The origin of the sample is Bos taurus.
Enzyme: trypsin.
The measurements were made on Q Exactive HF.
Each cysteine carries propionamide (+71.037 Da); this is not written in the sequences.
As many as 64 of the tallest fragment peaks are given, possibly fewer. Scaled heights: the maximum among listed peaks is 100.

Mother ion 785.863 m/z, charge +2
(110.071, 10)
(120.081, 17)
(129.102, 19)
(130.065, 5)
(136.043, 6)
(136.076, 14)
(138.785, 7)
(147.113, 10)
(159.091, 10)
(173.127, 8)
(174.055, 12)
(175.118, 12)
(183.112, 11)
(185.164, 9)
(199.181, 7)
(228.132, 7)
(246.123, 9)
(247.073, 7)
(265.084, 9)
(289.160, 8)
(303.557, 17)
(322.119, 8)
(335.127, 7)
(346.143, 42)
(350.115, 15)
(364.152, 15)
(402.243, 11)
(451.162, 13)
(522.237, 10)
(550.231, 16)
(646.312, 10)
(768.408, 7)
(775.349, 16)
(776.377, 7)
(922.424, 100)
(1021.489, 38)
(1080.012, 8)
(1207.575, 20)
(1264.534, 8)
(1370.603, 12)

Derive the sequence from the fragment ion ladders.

Precursor m/z = 785.863, charge = 2+, neutral mass = 1569.711 Da.

y series | from C-terminus | start H2O + H+ (19.018):
y1 175.118: +156.100 = R
y? 289.160: +114.042 = possibly N, or G + G
y? 402.243: +113.083 = L/I
y? 646.312: +244.069 = perhaps D + E, or M(+15.99) + P (order unknown)
y? 775.349: +129.037 = E
y? 922.424: +147.075 = F
y? 1021.489: +99.065 = V
y? 1207.575: +186.086 = W
y? 1370.603: +163.028 = M(+31.99)
Mass difference, last y ion to MH+: 200.12 = perhaps L/I + S, or T + V (order unknown)

Here is the b series, read from the N-terminus and starting from a proton (1.007):
b? 364.152: +363.145 = an open gap
b? 550.231: +186.079 = W

So far the sequence reads [200.12]M(diox)WVFE[244.069]L[114.042]R, with masses in place of the unread parts. Any L could be I.

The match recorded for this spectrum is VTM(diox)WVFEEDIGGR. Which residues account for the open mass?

- VT: calculated 200.116, observed 200.12
- ED: calculated 244.070, observed 244.069
- GG: calculated 114.043, observed 114.042
Calculated mass 1569.713 Da; observed 1569.711 Da.

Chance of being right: 90%
Peaks accounted for: 922.424 y8; 346.143 b3-H2O; 1021.489 y9; 1207.575 y10; 120.081 F immonium; 775.349 y7; 550.231 b4; 350.115 int(M(diox)W); 364.152 b3; 451.162 int(TM(diox)W); 175.118 y1; 1370.603 y11; 402.243 y4; 183.112 b2-H2O; 646.312 y6; 159.091 W immonium; 522.237 a4; 265.084 int(TM(diox)); 289.160 y3; 173.127 a2; 322.119 int(M(diox)W-CO); 247.073 int(TM(diox)-H2O); 228.132 int(IGG)